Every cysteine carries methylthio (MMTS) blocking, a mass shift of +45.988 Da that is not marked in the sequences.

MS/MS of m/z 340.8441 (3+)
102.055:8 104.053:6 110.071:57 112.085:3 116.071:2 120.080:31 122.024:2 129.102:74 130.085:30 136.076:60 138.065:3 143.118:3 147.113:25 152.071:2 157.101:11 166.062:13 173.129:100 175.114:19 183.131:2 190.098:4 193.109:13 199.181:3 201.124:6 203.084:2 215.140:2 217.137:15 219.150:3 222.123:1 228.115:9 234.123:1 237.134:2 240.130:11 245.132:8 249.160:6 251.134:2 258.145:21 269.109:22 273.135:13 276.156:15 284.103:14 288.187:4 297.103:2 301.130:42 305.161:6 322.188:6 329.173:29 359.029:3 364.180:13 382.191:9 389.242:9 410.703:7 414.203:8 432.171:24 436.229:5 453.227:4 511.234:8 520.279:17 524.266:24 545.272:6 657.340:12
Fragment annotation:
147.113 y1
276.156 y2
389.242 y3
520.279 y4
657.340 y5
329.173 y5++
410.703 y6++
201.124 b2
129.102 y1-H2O
130.085 y1-NH3
258.145 y2-H2O
173.129 a2
217.137 int MI-CO
245.132 int MI
269.109 int HM
273.135 int YH-CO
301.130 int YH
382.191 int HMI
432.171 int YHM
511.234 int HMIE
102.055 imm E
104.053 imm M
110.071 imm H
136.076 imm Y
First choice: SLYHMIEK
P(correct): 99%
Formula: C46H73N11O13S
Calculated mass: 1019.5110 Da
Mass error: -0.5 ppm
Bond coverage: 6 of 7
Order taken from the database: S1-L2

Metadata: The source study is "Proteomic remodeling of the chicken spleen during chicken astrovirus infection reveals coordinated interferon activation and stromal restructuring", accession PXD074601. This sample is of Gallus gallus origin. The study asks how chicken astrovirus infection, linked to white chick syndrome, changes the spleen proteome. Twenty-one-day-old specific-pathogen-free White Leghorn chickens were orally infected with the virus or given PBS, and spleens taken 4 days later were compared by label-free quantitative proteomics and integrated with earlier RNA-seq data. Recorded for this sample: strain: specific-pathogen-free White Leghorn; material: spleen; time: 4 days post-infection. Proteins were digested with trypsin. Acquired on Q Exactive.